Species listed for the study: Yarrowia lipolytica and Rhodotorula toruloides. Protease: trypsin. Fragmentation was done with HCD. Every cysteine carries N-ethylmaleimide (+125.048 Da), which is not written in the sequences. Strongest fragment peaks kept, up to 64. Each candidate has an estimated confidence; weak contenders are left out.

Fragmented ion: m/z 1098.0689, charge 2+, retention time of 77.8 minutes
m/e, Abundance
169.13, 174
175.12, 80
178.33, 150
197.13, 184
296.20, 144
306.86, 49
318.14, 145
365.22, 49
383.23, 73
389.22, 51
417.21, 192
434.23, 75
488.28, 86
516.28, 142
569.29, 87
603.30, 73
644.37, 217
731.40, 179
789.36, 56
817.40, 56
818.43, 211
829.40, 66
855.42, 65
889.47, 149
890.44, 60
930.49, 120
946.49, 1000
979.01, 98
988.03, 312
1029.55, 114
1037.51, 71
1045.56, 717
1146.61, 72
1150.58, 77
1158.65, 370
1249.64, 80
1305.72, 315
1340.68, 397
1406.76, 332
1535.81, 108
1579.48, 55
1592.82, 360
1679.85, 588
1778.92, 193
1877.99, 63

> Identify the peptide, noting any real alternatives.
GYPVVSGETFIVGASSPITGTR
Probability: 99%

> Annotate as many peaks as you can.
946.49 y10, 1045.56 y11, 1679.85 y17, 1158.65 y12, 1592.82 y16, 1406.76 y14, 1305.72 y13, 988.03 y20++, 644.37 y6, 818.43 y8, 1778.92 y18, 417.21 b4, 197.13 internal-PV, 731.40 y7, 169.13 internal-PV-CO, 889.47 y9, 318.14 b3, 296.20 internal-PVV, 516.28 b5, 930.49 y19-H2O++, 1535.81 y15, 569.29 internal-PVVSGE, 488.28 a5, 175.12 y1, 1249.64 b12, 1150.58 b11, 434.23 y4, 383.23 internal-PVVS, 1877.99 y19, 389.22 a4

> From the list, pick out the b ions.
b3, b4, b5, b11 and b12.